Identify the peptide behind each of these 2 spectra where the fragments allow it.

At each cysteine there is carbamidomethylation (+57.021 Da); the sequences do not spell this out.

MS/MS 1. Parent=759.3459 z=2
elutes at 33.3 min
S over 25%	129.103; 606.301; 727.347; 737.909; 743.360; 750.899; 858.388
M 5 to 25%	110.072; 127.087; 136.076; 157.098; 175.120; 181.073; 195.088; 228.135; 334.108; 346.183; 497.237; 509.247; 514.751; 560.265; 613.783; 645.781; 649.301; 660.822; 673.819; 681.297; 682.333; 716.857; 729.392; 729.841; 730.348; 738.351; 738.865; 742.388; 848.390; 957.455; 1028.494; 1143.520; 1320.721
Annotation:
| m/z | ion |
|---|---|
| 175.12 | y1 +R |
| 346.18 | y4 +GGG |
| 509.25 | y5 +Y |
| 606.30 | y6 +P |
| 743.36 | y7 +H |
| 858.39 | y8 +D |
| 957.46 | y9 +V |
| 1028.49 | y10 +A |
| 514.75 | y10²⁺ |
| 1143.52 | y11 +N[Deamidated] |
| 645.78 | y12²⁺ +M[Oxidation] |
| 681.30 | y13²⁺ +A |
| 157.10 | b2 +GV |
| 228.14 | b3 +A |
| 613.78 | y12-CH4SO²⁺ |
| 649.30 | y13-CH4SO²⁺ |
| 497.24 | b6-CH4SO |
| 848.39 | b9-CH4SO |
| 129.10 | a2 |
| 727.35 | p-CH4SO²⁺ |
| 334.11 | internal-AM[Oxidation]N[Deamidated] |
| 110.07 | H immonium |
| 136.08 | Y immonium |
Ranked matches: {"GVAM[Oxidation]N[Deamidated]AVDHPYGGGR": "99%"}
Elemental formula: C63H96N20O22S; Error: +2.9 ppm; Explained intensity: 63%

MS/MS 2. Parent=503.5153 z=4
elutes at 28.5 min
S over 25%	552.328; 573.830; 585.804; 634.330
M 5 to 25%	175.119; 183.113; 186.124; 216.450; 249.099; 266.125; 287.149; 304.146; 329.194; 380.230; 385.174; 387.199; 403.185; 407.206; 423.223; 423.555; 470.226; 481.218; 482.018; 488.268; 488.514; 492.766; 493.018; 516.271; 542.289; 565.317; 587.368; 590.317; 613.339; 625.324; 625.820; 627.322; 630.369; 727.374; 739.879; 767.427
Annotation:
| m/z | ion |
|---|---|
| 175.12 | y1 +R |
| 329.19 | y3 +PG |
| 542.29 | y10²⁺ |
| 585.80 | y11²⁺ +S |
| 634.33 | y12²⁺ +P |
| 423.22 | y12³⁺ |
| 266.13 | b2 +HQ |
| 403.19 | b3 +H |
| 516.27 | b4 +I |
| 287.15 | b5²⁺ +G |
| 625.82 | y12-NH3²⁺ |
| 739.88 | y14-NH3²⁺ |
| 249.10 | b2-NH3 |
| 385.17 | b3-H2O |
| 423.56 | y12³⁺ 13C |
Ranked matches: {"HQHIGK[Carbamyl]PSSVSRHTSPGR": "45%", "HQHLGK[Carbamyl]PSSVSRHTSPGR": "45%"}
Leucine and isoleucine cannot be told apart here.

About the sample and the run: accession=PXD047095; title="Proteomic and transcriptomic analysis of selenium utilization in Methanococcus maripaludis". The sample material stems from Methanococcus maripaludis. Recorded for this sample: strain: JJ (DSM 2067); genome: CP026606; material: cells; medium: McSe medium. Cleavage enzyme: trypsin. Fragmentation: HCD; instrument: Q Exactive.